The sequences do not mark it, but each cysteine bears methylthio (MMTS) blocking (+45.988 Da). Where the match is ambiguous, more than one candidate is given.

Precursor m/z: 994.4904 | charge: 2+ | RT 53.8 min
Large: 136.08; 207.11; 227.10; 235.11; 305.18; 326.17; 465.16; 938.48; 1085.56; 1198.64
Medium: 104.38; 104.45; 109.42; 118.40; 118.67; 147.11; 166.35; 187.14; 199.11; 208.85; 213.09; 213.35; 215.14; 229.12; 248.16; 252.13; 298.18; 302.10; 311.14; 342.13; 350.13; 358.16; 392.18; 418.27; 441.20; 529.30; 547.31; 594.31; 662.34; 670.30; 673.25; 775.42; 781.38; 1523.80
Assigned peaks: 147.11 [y1], 248.16 [y2], 305.18 [y3], 418.27 [y4], 547.31 [y5], 662.34 [y6], 775.42 [y7], 938.48 [y8], 1085.56 [y9], 1198.64 [y10], 1523.80 [y13], 235.11 [b2], 350.13 [b3], 465.16 [b4], 529.30 [y5-H2O], 673.25 [b6-H2O], 207.11 [a2], 199.11 [int(PE-CO)], 213.09 [int(DP)], 227.10 [int(PE)], 229.12 [int(EV)], 302.10 [int(ADD)], 311.14 [int(FY)], 326.17 [int(PEV)], 342.13 [int(DPE)], 358.16 [int(LDE)], 392.18 [int(YLD)], 441.20 [int(DPEV)], 136.08 [immonium Y]
Best match: YADDPEVLFYLDELGTK
Confidence in the match: 90%
Alternative assignments: none found
Formula: C92H134N18O31; Backbone bonds with an ion: 13 of 16; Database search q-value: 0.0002; Protein: Collagen alpha-6(VI) chain (Col6a6, Q8C6K9); Residues: 852-868; Taxon: Mus musculus; Measured neutral mass: 1986.966 Da; Stretches of unproven order: Y1-A2, P5-V7

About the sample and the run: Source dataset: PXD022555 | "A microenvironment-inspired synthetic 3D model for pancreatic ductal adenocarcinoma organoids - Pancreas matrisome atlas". Source organism: Mus musculus. The sample: strain: C57BL/6; material: pancreas; health: normal; extract: extracellular matrix proteins. Proteins were proteolysed with trypsin. Source instrument: Q Exactive HF-X.